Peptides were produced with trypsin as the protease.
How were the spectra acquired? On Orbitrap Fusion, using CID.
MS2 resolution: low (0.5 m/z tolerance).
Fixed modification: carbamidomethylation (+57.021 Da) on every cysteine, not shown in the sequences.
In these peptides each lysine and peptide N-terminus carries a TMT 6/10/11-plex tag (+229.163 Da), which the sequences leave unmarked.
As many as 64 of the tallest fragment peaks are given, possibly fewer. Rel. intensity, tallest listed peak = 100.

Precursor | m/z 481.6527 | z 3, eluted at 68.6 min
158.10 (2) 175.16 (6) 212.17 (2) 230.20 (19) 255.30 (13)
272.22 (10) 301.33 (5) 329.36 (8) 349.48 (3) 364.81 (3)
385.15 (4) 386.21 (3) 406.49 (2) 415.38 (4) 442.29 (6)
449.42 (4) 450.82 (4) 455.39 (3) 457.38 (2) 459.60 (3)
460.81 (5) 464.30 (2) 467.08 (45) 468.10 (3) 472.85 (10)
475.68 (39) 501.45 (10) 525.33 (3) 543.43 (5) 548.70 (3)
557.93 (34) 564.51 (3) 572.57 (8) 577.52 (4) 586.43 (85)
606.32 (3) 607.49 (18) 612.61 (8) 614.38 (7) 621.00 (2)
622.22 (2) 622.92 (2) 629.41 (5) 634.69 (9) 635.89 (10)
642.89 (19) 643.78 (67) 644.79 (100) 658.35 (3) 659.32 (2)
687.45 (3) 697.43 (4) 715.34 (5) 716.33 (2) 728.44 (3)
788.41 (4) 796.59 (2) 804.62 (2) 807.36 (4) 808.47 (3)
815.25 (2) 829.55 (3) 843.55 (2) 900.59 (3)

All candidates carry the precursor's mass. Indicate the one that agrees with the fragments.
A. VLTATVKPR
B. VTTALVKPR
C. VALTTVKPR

A. Matched fragment ions of the b and y series: 18 for A, 10 for B and 13 for C.

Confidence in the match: confident
Fragment matches:
175.16,y(1)+
272.22,y(2)+
629.41,y(3)+
728.44,y(4)+
364.81,y(4)++
829.55,y(5)+
415.38,y(5)++
900.59,y(6)+
450.82,y(6)++
501.45,y(7)++
557.93,y(8)++
329.36,b(1)+
442.29,b(2)+
543.43,b(3)+
614.38,b(4)+
586.43,b(7)++
634.69,b(8)++
158.10,y(1)-NH3+
525.33,b(3)-H2O+
697.43,b(5)-H2O+
301.33,a(1)+
475.68,parent-H2O+++